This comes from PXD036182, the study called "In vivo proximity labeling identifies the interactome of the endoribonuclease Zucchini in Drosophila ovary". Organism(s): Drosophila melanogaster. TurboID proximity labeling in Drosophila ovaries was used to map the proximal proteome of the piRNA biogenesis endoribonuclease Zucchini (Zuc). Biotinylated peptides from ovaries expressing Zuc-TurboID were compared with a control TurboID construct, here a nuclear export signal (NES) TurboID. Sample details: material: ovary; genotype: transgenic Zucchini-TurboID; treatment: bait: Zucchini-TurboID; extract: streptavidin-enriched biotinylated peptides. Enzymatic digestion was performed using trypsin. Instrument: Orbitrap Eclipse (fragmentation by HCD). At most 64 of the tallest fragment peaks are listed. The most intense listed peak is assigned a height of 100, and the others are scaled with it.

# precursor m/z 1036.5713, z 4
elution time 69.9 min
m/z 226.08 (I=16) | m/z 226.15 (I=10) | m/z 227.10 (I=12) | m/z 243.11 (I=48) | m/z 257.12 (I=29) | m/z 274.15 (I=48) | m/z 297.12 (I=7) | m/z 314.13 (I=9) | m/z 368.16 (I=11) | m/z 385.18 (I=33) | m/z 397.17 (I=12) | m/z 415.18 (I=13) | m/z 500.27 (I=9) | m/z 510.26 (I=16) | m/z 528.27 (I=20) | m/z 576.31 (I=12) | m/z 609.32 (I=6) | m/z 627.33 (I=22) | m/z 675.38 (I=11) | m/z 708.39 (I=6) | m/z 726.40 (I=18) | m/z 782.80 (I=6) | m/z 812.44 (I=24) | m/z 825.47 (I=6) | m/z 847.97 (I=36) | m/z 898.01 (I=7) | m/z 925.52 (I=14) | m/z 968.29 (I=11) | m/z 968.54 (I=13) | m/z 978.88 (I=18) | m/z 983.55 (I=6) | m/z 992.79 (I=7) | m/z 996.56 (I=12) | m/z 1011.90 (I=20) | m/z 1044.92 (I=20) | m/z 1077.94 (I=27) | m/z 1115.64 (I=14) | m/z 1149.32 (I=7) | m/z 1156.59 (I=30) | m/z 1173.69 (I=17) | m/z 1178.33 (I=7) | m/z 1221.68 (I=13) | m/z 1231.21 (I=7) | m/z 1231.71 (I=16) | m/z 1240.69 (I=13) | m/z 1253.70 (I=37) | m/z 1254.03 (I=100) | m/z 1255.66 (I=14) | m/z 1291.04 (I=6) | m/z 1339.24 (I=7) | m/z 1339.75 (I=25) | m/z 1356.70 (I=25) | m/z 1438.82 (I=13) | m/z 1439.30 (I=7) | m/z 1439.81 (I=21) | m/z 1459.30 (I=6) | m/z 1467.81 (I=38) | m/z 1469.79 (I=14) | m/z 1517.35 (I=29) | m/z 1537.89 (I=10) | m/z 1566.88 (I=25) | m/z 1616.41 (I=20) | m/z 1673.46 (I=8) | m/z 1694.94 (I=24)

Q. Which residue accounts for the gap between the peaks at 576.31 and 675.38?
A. The gap comes to 99.07. The residue that fits is valine (V), residue mass 99.07.

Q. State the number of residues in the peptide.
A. 39 residues in total.

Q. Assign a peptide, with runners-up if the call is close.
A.
#1 AANQPESTIVVVGTVTDDARLLVVPKLTVC[Carbamidomethyl]ALHVTQTAR - 99%

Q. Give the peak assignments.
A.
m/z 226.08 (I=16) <unknown> | m/z 226.15 (I=10) <int PK> | m/z 227.10 (I=12) <int PE> | m/z 243.11 (I=48) <int NQ> | m/z 257.12 (I=29) <b3+> | m/z 274.15 (I=48) <unknown> | m/z 297.12 (I=7) <unknown> | m/z 314.13 (I=9) <int PES> | m/z 368.16 (I=11) <b4-NH3+> | m/z 385.18 (I=33) <b4+> | m/z 397.17 (I=12) <unknown> | m/z 415.18 (I=13) <int PEST> | m/z 500.27 (I=9) <unknown> | m/z 510.26 (I=16) <unknown> | m/z 528.27 (I=20) <int PESTI> | m/z 576.31 (I=12) <y5+> | m/z 609.32 (I=6) <unknown> | m/z 627.33 (I=22) <int PESTIV> | m/z 675.38 (I=11) <y6+> | m/z 708.39 (I=6) <unknown> | m/z 726.40 (I=18) <unknown> | m/z 782.80 (I=6) <y21+++> | m/z 812.44 (I=24) <y7+> | m/z 825.47 (I=6) <unknown> | m/z 847.97 (I=36) <y15++> | m/z 898.01 (I=7) <unknown> | m/z 925.52 (I=14) <y8+> | m/z 968.29 (I=11) <unknown> | m/z 968.54 (I=13) <unknown> | m/z 978.88 (I=18) <y27+++> | m/z 983.55 (I=6) <unknown> | m/z 992.79 (I=7) <unknown> | m/z 996.56 (I=12) <y9+> | m/z 1011.90 (I=20) <y28+++> | m/z 1044.92 (I=20) <y29+++> | m/z 1077.94 (I=27) <y30+++> | m/z 1115.64 (I=14) <y31+++> | m/z 1149.32 (I=7) <y32+++> | m/z 1156.59 (I=30) <y10+> | m/z 1173.69 (I=17) <y21++> | m/z 1178.33 (I=7) <y33+++> | m/z 1221.68 (I=13) <unknown> | m/z 1231.21 (I=7) <y22++> | m/z 1231.71 (I=16) <y22++ isotope> | m/z 1240.69 (I=13) <unknown> | m/z 1253.70 (I=37) <y35+++> | m/z 1254.03 (I=100) <y35+++ isotope> | m/z 1255.66 (I=14) <y11+> | m/z 1291.04 (I=6) <unknown> | m/z 1339.24 (I=7) <y24++> | m/z 1339.75 (I=25) <unknown> | m/z 1356.70 (I=25) <y12+> | m/z 1438.82 (I=13) <unknown> | m/z 1439.30 (I=7) <y26++> | m/z 1439.81 (I=21) <y26++ isotope> | m/z 1459.30 (I=6) <y27-NH3++> | m/z 1467.81 (I=38) <y27++> | m/z 1469.79 (I=14) <y13+> | m/z 1517.35 (I=29) <y28++> | m/z 1537.89 (I=10) <unknown> | m/z 1566.88 (I=25) <y29++> | m/z 1616.41 (I=20) <y30++> | m/z 1673.46 (I=8) <unknown> | m/z 1694.94 (I=24) <y15+>

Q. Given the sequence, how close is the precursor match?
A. Against the calculated m/z of 1036.5703, the error is +0.9 ppm.